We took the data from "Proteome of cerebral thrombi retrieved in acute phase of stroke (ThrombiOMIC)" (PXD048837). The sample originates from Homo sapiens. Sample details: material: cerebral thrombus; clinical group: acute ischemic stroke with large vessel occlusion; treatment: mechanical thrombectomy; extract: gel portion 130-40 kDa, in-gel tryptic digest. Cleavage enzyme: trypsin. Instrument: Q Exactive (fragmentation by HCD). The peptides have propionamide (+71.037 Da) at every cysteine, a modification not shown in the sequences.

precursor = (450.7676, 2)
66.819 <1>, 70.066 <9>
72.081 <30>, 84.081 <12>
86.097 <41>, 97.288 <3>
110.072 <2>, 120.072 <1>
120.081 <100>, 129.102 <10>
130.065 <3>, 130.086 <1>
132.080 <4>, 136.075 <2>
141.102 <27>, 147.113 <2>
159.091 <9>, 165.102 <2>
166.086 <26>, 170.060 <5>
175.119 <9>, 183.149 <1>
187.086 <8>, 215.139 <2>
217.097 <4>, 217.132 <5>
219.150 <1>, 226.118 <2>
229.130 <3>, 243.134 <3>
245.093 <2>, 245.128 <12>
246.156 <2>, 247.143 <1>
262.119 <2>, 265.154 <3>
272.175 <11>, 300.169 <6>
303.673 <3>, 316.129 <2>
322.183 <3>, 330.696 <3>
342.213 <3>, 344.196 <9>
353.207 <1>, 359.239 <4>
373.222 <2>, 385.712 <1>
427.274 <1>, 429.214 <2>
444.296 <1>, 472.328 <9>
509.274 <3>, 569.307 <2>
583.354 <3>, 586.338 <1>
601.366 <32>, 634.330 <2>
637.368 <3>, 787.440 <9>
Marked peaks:
y1	175.119
y2	246.156
y3	359.239
y4	472.328
y5	601.366
y6	787.440
b2	300.169
b3	429.214
y2-NH3	229.130
y3-NH3	342.213
y5-H2O	583.354
y6-NH3++	385.712
b5-H2O	637.368
a2	272.175
L/I immonium	86.097
W immonium	159.091
Call: LWEIIAR
Conf.: almost certain
Share of listed intensity explained: 32%
Bonds covered: 6 of 6
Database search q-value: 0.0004
Stretches of unproven order: none